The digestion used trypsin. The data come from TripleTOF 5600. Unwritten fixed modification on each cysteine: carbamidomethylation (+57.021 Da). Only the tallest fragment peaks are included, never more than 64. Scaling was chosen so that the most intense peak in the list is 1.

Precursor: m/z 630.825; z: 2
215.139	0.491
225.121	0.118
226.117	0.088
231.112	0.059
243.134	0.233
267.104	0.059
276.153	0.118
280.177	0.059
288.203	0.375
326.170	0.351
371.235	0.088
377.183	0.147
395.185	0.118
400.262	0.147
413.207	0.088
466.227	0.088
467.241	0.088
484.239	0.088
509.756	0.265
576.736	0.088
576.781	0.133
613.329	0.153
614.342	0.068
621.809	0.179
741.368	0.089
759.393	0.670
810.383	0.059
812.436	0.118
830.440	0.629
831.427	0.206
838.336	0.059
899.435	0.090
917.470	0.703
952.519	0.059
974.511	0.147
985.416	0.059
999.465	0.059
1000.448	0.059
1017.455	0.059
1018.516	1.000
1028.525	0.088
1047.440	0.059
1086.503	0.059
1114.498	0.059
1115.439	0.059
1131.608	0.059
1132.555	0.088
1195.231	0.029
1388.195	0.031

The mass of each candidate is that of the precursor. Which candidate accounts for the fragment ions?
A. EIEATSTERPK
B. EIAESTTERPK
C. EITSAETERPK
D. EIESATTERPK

Option: C; peptide: EITSAETERPK. Matches among the b and y ions: 5 for A, 5 for B, 8 for C and 5 for D.

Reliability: 0.99
Ion assignments: 215.139 a2, 225.121 b2-H2O, 243.134 b2, 326.170 b3-H2O, 400.262 y3, 413.207 b4-H2O, 484.239 b5-H2O, 509.756 y9^2, 613.329 y5-NH3, 621.809 p-H2O^2, 759.393 y6, 812.436 y7-H2O, 830.440 y7, 917.470 y8, 999.465 b9-H2O, 1000.448 b9-NH3, 1018.516 y9, 1131.608 y10